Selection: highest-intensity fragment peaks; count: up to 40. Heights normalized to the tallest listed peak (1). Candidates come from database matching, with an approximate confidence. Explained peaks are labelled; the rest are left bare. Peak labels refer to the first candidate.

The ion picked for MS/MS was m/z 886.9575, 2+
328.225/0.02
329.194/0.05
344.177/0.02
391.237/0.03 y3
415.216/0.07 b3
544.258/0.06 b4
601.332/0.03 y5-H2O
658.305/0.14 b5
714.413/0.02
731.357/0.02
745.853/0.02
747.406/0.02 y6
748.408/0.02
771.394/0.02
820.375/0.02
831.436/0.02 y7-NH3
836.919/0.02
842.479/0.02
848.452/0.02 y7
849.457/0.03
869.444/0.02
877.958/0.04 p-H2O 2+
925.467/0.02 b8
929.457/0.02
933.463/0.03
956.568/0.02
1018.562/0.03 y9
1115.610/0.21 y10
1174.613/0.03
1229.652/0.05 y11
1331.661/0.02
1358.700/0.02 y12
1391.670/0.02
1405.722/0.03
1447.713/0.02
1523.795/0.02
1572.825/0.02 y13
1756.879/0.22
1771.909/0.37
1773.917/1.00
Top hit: AEK[+86.0368]ENPGLTQDIIMK
Estimated probability: 0.90
Mods: hydroxyisobutyrylation on K3 | Formula: C76H129N19O27S | Precursor error: -1.2 ppm | Backbone bonds with an ion: 8 of 14 | Source protein: Programmed cell death protein 10 (Pdcd10, Q8VE70) | Location: 51-65 | Organism: Mus musculus | Observed mass: 1771.900 Da

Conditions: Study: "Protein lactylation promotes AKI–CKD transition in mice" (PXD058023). Sampled organism(s): Mus musculus. For digestion, trypsin was used. Which instrument? timsTOF Pro. Charge deconvolution was applied to those fragments whose charge was readable.